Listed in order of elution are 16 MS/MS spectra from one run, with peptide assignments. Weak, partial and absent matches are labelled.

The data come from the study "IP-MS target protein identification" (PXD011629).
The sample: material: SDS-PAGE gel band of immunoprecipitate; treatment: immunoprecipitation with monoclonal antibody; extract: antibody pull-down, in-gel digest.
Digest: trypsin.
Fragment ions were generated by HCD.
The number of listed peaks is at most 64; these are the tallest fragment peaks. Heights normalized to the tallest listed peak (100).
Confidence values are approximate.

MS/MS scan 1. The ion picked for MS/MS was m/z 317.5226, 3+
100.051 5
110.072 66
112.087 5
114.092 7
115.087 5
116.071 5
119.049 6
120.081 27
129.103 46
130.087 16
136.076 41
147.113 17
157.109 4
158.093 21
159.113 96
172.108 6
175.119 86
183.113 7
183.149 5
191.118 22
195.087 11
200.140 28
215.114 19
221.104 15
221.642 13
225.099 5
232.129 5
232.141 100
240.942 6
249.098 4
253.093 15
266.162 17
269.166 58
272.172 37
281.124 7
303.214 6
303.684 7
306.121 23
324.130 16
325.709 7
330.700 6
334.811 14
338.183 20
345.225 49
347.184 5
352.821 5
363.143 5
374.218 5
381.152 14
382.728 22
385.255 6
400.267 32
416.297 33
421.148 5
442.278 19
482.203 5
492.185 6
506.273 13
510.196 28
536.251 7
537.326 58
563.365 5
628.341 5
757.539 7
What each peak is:
175.119,y1 +R
272.172,y2 +P
400.267,y3 +K
537.326,y4 +H
269.166,y4^2
325.709,y5^2 +L
382.728,y6^2 +N
157.109,y1-18
158.093,y1-17
374.218,y6-17^2
159.113,a2
110.072,imm(H)
112.087,imm(R-17)
Putative peptide: SVNLHKPR (prob. 0.99)
Mods: none
Likely interfering peptide: ADHGEPIGR (3+), giving y2 232.141, b3 324.130, y3 345.225, b4 381.152, y4 442.278, b5 510.196, y6 628.341

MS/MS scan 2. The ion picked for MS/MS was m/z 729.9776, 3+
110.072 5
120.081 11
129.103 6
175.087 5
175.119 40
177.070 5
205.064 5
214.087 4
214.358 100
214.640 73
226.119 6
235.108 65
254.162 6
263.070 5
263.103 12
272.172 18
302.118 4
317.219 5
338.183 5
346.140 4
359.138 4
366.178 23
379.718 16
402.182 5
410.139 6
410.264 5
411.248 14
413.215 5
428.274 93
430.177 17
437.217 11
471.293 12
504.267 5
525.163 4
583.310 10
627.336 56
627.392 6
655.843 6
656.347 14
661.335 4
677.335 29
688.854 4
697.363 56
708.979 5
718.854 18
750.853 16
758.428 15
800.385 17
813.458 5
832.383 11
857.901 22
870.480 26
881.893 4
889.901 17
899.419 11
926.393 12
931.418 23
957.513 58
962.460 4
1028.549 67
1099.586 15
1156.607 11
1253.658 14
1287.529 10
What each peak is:
175.119,y1 +R
428.274,y3 +PR
214.640,y3^2
758.428,y6 +SKD
379.718,y6^2
677.335,y12^2
750.853,y13^2 +M[Oxidation]
832.383,y14^2 +Y
889.901,y15^2 +D
263.103,b2 +DF
410.139,b3 +M[Oxidation]
525.163,b4 +D
410.264,y3-18
411.248,y3-17
718.854,y13-64^2
800.385,y14-64^2
857.901,y15-64^2
346.140,b3-64
235.108,a2
110.072,imm(H)
120.081,imm(F)
Putative peptide: DFM[Oxidation]DYM[Oxidation]GAQHSDSKDPRR (prob. 0.90)
Mods: oxidation on M3 and oxidation on M6
Likely interfering peptide: M[Oxidation]GPGAASGGERPNLK (2+), giving b2 205.064, b3 302.118, b4 359.138, b5 430.177, y4 471.293, y5 627.392, y7 813.458, y8 870.480, y9 957.513, y10 1028.549, y11 1099.586, y12 1156.607, y13 1253.658

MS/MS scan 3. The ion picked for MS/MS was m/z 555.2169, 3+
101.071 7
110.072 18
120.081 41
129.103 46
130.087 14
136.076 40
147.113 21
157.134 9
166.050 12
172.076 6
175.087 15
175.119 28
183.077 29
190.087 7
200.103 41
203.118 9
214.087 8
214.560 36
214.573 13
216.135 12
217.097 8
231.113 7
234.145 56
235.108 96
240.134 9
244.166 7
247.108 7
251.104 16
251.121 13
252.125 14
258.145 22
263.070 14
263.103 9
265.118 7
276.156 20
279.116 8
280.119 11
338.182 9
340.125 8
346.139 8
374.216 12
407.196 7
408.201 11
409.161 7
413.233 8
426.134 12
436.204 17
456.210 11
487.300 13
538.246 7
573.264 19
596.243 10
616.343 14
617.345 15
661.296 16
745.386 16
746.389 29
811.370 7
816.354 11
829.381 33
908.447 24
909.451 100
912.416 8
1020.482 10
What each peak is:
147.113,y1 +K
234.145,y2 +S
175.087,y3^2 +D
436.204,y4 +S
573.264,y5 +H
829.381,y8 +GAQ
263.103,b2 +DF
129.103,y1-18
130.087,y1-17
216.135,y2-18
811.370,y8-18
912.416,y9-64
346.139,b3-64
235.108,a2
340.125,internal-HSD
426.134,internal-M[Oxidation]DY
101.071,imm(Q)
110.072,imm(H)
120.081,imm(F)
136.076,imm(Y)
Putative peptide: DFM[Oxidation]DYM[Oxidation]GAQHSDSK (prob. 0.99)
Mods: oxidation on M3 and oxidation on M6
Likely interfering peptide: AQYEEIAQR (2+), giving y1 175.119, b2 200.103, y3 374.216, y4 487.300, y5 616.343, y6 745.386, y7 908.447

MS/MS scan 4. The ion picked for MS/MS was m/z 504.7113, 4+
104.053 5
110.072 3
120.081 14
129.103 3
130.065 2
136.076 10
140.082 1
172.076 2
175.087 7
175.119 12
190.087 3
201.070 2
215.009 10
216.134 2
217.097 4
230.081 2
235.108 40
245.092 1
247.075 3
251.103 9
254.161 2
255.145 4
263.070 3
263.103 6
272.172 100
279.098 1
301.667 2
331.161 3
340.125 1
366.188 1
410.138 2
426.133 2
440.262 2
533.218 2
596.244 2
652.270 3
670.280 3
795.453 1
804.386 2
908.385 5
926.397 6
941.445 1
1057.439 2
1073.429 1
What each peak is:
175.119,y1 +R
272.172,y2 +P
301.667,y5^2 +SKD
804.386,y7 +SD
941.445,y8 +H
263.103,b2 +DF
410.138,b3 +M[Oxidation]
254.161,y2-18
255.145,y2-17
245.092,b2-18
235.108,a2
216.134,internal-SK
251.103,internal-DY-28
263.070,internal-M[Oxidation]D
279.098,internal-DY
331.161,internal-DSK
340.125,internal-HSD
426.133,internal-M[Oxidation]DY
104.053,imm(M)
110.072,imm(H)
120.081,imm(F)
136.076,imm(Y)
Putative peptide: DFM[Oxidation]DYMGAQHSDSKDPR (prob. 0.60); DFMDYM[Oxidation]GAQHSDSKDPR (prob. 0.30)

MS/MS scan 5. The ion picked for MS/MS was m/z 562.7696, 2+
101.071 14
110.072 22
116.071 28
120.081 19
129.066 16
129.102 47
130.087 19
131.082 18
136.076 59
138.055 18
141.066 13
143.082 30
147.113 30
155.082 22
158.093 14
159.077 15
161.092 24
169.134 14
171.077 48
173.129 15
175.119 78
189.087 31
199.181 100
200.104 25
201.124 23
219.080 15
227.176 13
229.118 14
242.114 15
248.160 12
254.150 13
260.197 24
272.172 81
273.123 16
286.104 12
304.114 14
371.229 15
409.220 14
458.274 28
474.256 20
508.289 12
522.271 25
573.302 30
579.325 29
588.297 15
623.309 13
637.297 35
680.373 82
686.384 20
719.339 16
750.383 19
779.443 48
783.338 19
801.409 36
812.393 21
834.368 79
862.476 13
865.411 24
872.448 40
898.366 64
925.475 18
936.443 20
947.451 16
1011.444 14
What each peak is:
147.113,y1 +K
260.197,y2 +I
623.309,y5 +SM[Oxidation]E
783.338,y6 +C[Carbamidomethyl]
898.366,y7 +D
1011.444,y8 +L
227.176,b2 +LL
129.102,y1-18
130.087,y1-17
371.229,y3-18
719.339,y6-64
834.368,y7-64
947.451,y8-64
199.181,a2
Putative peptide: LLDC[Carbamidomethyl]SM[Oxidation]EIK (prob. 0.99)
Mods: carbamidomethylation on C4 and oxidation on M6
Likely interfering peptide: ASGNYATVISHNPETK (3+), giving b2 159.077, y2 248.160, y4 474.256, y5 588.297, y7 812.393, y8 925.475

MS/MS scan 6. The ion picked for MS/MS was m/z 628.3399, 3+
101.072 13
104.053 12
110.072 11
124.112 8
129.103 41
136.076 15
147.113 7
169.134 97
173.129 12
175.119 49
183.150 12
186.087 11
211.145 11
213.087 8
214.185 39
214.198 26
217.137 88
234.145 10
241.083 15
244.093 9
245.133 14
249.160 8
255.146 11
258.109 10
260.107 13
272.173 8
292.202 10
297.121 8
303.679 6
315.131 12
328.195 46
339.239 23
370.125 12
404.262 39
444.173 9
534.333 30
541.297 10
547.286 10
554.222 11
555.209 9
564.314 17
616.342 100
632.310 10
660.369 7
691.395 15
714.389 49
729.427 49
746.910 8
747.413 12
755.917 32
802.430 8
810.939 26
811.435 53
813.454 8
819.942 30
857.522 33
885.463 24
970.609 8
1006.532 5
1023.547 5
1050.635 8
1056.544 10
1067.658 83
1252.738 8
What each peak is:
175.119,y1 +R
404.262,y3 +TK
616.342,y5 +PD
729.427,y6 +L
857.522,y7 +K
970.609,y8 +L
1067.658,y9 +P
534.333,y9^2
1252.738,y11 +GQ
691.395,y12^2 +E
755.917,y13^2 +E
819.942,y14^2 +Q
885.463,y15^2 +M
245.133,b2 +IM
1050.635,y9-17
746.910,y13-18^2
810.939,y14-18^2
811.435,y14-17^2
217.137,a2
183.150,internal-PL-28
186.087,internal-GQ
211.145,internal-PL
213.087,internal-PD
258.109,internal-QE
260.107,internal-MQ
297.121,internal-EGQ-18
315.131,internal-EGQ
339.239,internal-PLK
444.173,internal-QEEG
101.072,imm(Q)
104.053,imm(M)
747.413,y13-18^2 iso1
Putative peptide: IMQEEGQPLKLPDTKR (prob. 0.99)
Mods: none

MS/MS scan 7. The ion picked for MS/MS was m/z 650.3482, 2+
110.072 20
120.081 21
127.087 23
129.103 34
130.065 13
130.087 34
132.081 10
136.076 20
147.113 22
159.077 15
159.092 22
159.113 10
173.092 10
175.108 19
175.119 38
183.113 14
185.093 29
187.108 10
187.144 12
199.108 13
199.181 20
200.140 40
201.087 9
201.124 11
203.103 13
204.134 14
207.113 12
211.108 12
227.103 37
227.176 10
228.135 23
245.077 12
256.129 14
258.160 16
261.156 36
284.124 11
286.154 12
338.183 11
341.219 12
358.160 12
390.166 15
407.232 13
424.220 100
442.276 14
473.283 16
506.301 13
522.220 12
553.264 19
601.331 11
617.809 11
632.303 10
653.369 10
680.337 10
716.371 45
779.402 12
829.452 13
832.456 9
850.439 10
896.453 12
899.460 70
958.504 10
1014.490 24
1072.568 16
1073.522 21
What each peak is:
147.113,y1 +K
1072.568,y10
228.135,b2 +NL
129.103,y1-18
130.087,y1-17
211.108,b2-17
200.140,a2
Putative peptide: NLDALENAQAIK (prob. 0.55); LNITQEGPKDGK (prob. 0.05)

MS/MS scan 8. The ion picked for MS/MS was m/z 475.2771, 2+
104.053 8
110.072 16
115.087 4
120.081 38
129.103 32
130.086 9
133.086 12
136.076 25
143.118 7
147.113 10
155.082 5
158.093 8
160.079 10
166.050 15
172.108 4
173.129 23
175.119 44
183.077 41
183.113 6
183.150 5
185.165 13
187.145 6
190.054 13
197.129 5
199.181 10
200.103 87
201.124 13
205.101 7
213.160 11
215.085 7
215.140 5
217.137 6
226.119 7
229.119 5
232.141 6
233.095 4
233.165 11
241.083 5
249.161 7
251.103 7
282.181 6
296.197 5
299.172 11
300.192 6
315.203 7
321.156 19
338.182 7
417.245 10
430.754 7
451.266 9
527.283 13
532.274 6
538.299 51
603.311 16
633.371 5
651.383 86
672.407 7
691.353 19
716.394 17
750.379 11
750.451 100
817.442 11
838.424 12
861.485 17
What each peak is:
175.119,y1 +R
338.182,y2 +Y
451.266,y3 +L
538.299,y4 +S
651.383,y5 +L
750.451,y6 +V
200.103,b2 +AQ
299.172,b3 +V
158.093,y1-17
321.156,y2-17
633.371,y5-18
861.485,y7-17
430.754,y7-18^2
183.077,b2-17
172.108,a2
173.129,internal-LS-28
183.113,internal-LS-18
185.165,internal-VL-28
201.124,internal-LS
213.160,internal-VL
282.181,internal-VLS-18
300.192,internal-VLS
136.076,imm(Y)
Putative peptide: AQVLSLYR (prob. 0.95); AQVISLYR (prob. 0.05)
Mods: none

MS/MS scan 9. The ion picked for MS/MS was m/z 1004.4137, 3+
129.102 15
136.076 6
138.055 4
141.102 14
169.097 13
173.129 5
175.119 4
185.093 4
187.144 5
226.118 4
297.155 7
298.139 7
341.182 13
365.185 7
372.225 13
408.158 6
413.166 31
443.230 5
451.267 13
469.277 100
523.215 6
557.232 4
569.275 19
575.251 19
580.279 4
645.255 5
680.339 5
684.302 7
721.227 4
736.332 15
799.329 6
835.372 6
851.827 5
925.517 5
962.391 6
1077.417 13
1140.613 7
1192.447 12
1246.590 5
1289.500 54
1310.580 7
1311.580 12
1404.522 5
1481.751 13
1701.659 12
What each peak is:
365.185,y3 +SMK
569.275,y5 +GF
684.302,y6 +D
799.329,y7 +D
962.391,y8 +Y
1077.417,y9 +D
1192.447,y10 +D
1289.500,y11 +P
645.255,y11^2
1404.522,y12 +D
1701.659,y15 +PAE
575.251,b5
835.372,b7 +PY
1310.580,b11
129.102,y1-18
557.232,b5-18
297.155,internal-QPA
298.139,internal-PAE
408.158,internal-PYM[Oxidation]
413.166,internal-PAED
721.227,internal-PDDYDD
736.332,internal-PYM[Oxidation]SIQ
136.076,imm(Y)
Putative peptide: MEKGEPYM[Oxidation]SIQPAEDPDDYDDGFSMK (prob. 0.90)
Mods: oxidation on M8

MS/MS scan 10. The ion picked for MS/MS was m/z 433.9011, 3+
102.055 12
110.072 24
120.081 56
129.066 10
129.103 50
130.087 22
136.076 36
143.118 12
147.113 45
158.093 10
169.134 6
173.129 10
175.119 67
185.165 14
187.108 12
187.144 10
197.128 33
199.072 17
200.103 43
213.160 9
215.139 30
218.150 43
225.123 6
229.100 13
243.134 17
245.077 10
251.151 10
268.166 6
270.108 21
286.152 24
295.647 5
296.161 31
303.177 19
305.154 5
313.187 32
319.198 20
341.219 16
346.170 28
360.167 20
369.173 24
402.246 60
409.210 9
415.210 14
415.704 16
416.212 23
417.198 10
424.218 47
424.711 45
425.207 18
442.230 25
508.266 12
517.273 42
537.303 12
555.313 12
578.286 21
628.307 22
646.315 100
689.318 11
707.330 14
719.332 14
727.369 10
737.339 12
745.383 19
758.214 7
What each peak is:
175.119,y1 +R
303.177,y2 +Q
402.246,y3 +V
517.273,y4 +D
646.315,y5 +E
745.383,y6 +V
243.134,b2 +EI
442.230,b4 +AQ
555.313,b5 +L
158.093,y1-17
286.152,y2-17
628.307,y5-18
727.369,y6-18
225.123,b2-18
296.161,b3-18
424.218,b4-18
425.207,b4-17
537.303,b5-18
102.055,a1
215.139,a2
185.165,internal-LV-28
200.103,internal-AQ
213.160,internal-LV
245.077,internal-ED
313.187,internal-IAQ
341.219,internal-QLV
Putative peptide: EIAQLVEDVQR (prob. 0.99)
Mods: none

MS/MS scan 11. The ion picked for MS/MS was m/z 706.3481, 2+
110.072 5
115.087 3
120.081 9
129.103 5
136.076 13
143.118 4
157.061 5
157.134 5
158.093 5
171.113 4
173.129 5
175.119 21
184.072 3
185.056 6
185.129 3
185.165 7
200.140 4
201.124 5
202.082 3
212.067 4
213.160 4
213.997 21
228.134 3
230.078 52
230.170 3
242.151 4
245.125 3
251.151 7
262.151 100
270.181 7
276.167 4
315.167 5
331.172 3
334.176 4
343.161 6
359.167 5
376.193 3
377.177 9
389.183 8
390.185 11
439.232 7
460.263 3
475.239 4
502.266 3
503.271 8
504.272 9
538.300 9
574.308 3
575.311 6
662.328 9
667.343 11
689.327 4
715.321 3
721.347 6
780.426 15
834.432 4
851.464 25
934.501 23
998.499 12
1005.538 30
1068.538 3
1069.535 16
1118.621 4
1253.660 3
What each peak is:
175.119,y1 +R
1069.535,y8
230.078,b2 +ND
343.161,b3 +I
158.093,y1-17
1005.538,y8-64
1118.621,y9-64
212.067,b2-18
780.426,b7-18
202.082,a2
315.167,a3
136.076,imm(Y)
Putative peptide: NDIVDLKEM[Oxidation]YR (prob. 0.90)
Mods: oxidation on M9

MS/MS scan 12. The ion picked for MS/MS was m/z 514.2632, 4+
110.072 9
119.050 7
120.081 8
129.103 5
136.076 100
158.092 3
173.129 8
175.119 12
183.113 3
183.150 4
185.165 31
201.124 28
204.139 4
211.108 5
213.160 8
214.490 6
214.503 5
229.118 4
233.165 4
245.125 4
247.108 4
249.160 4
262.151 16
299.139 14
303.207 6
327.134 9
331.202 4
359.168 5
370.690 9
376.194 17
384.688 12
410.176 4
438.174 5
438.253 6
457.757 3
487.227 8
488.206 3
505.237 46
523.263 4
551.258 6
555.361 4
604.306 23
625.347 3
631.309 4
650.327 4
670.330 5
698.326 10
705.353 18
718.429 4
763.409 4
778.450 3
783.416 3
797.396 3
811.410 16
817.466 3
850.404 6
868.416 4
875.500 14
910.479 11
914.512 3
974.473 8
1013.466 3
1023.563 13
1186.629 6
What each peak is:
175.119,y1 +R
262.151,y2 +S
376.194,y3 +N
505.237,y4 +E
604.306,y5 +V
705.353,y6 +T
868.416,y7 +Y
213.160,b2 +LV
650.327,b7
763.409,b8 +L
910.479,b9 +F
1023.563,b10 +L
1186.629,b11 +Y
158.092,y1-17
245.125,y2-17
359.168,y3-17
487.227,y4-18
488.206,y4-17
850.404,y7-18
1013.466,y8-18
185.165,a2
173.129,internal-TV-28
183.113,internal-TV-18
201.124,internal-TV
211.108,internal-VE-18
229.118,internal-VE
299.139,internal-YY-28
327.134,internal-YY
110.072,imm(H)
120.081,imm(F)
136.076,imm(Y)
Putative peptide: LVGEGGHLFLYYTVENSR (prob. 0.99)
Mods: none

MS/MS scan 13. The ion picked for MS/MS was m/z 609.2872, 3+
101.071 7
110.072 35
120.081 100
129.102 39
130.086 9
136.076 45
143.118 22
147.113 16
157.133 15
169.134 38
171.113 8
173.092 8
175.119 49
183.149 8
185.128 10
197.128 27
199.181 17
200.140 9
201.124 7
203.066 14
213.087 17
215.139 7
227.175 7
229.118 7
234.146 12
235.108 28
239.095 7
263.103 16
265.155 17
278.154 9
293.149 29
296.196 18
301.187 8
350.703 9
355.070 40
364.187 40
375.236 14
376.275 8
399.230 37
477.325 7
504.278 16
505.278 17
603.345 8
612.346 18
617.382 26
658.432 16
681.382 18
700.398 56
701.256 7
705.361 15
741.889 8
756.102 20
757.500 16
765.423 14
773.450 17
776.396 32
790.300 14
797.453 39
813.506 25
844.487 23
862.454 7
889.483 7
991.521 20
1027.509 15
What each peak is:
147.113,y1 +K
278.154,y2 +M
505.278,y4 +NL
705.361,y6 +EA
776.396,y7 +A
889.483,y8 +L
790.300,b8
129.102,y1-18
130.086,y1-17
701.256,b7-18
101.071,a1
120.081,imm(F)
Putative peptide: QGSM[Oxidation]SPDAFLAEANLMK (prob. 0.90)
Mods: oxidation on M4
Likely interfering peptide: AKDFIHDSLPPVLTDR (3+), giving y1 175.119, b2 200.140, y4 504.278, y5 603.345, y6 700.398, y7 797.453

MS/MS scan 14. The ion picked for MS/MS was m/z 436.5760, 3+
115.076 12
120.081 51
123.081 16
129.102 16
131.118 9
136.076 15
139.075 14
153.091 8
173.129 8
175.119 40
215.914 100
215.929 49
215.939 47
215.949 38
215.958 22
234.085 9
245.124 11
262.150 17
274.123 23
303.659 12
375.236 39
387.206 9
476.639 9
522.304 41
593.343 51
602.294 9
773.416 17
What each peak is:
175.119,y1 +R
262.150,y2 +S
375.236,y3 +I
522.304,y4 +F
593.343,y5 +A
274.123,b2 +LC[Carbamidomethyl]
387.206,b3 +L
602.294,b5 +QS
245.124,y2-17
120.081,imm(F)
Putative peptide: LC[Carbamidomethyl]LQSIAFISR (prob. 0.99)
Mods: carbamidomethylation on C2

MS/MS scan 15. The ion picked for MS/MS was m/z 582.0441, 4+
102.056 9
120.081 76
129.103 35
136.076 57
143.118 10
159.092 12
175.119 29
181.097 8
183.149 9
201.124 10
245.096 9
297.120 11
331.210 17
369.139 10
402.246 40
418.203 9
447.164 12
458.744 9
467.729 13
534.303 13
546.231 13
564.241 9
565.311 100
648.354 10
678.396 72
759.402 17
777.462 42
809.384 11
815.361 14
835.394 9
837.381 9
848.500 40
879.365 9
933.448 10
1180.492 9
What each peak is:
175.119,y1 +R
331.210,y3 +GV
402.246,y4 +A
565.311,y5 +Y
678.396,y6 +I
777.462,y7 +V
848.500,y8 +A
564.241,b5
879.365,b8 +PM[Oxidation]A
297.120,b3-17
546.231,b5-18
245.096,internal-PM[Oxidation]
102.056,imm(E)
136.076,imm(Y)
Putative peptide: QGQYSPM[Oxidation]AIEEQVAVIYAGVR (prob. 0.90)
Mods: oxidation on M7

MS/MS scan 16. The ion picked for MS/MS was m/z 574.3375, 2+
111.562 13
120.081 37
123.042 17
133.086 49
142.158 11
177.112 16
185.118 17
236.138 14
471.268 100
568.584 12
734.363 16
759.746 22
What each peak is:
471.268,b4
120.081,imm(F)
Putative peptide: LRNSRFLGGK (prob. 0.60)